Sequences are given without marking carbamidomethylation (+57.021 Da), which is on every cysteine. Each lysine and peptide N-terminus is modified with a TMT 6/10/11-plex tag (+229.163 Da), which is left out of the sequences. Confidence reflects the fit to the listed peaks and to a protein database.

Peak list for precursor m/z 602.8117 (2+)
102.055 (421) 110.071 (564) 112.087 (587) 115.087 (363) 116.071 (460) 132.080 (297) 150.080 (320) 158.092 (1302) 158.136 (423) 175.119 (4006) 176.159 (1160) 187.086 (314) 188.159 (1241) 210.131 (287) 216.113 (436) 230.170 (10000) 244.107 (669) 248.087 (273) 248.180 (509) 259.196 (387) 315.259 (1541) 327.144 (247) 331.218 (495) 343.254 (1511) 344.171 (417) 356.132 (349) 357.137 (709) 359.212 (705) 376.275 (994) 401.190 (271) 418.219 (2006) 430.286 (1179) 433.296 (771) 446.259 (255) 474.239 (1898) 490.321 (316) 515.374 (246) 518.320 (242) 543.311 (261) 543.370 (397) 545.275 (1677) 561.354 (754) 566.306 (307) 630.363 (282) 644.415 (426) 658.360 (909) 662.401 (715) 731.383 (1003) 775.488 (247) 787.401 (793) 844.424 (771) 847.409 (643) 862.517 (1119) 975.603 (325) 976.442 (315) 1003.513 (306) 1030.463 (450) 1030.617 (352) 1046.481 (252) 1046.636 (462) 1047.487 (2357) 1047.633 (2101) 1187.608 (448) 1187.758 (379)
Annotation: intact tag = 230.170 | y1 = 175.119 | y3 = 418.219 | b2 = 474.239 | b3 = 545.275 | y1-NH3 = 158.092 | y6 = 731.383 | b4 = 658.360 | b5 = 787.401 | b6 = 844.424 | b1 = 359.212 | imm. R-NH3 = 112.087 | a1 = 331.218 | imm. E = 102.055 | y2-NH3 = 344.171 | a4 = 630.363 | y3-NH3 = 401.190
Proposed peptide: EDAIEGWR
Conf.: 99%
Other contenders: -
Molecular formula: C50[13C]4H82N13[15N]O17
Bonds covered: 7 of 7
Precursor neutral mass: 1203.609 Da
Order taken from the database: none

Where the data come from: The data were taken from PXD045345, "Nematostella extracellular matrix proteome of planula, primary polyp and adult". The sample analysed here came from Nematostella vectensis. Proteins were cut into peptides with trypsin. MS instrument: Q Exactive.